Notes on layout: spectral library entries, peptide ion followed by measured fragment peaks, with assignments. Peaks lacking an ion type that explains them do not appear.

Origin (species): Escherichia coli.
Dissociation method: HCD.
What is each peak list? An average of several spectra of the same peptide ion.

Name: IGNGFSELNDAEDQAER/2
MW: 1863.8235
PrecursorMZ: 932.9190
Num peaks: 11
120.080 189 Imm-F
175.118 369 y1
330.158 174 SEL internal
503.254 485 y4
618.279 323 y5
818.357 747 y7
1047.427 999 y9
1160.509 711 y10
1289.559 382 y11
1290.546 313 y11+i
1376.583 933 y12
Reliability: 0.99

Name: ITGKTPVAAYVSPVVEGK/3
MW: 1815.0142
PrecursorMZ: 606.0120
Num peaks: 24
129.102 462 y1-H2O
130.086 109 y1-NH3
136.076 999 Imm-Y
147.113 185 y1
187.144 174 a2
197.129 182 b2-H2O
204.135 112 y2
215.139 145 b2
268.166 228 PVA internal
296.198 169 PVV internal
314.687 135 y6^2
333.177 116 y3
420.253 114 b9^2
432.250 222 y4
594.840 250 b12^2
628.367 438 y6
715.398 629 y7
768.462 111 b8
814.466 303 y8
821.486 86 b9-H2O
839.500 389 b9
977.525 110 y9
1002.559 157 b10
1188.672 147 b12
Reliability: 0.99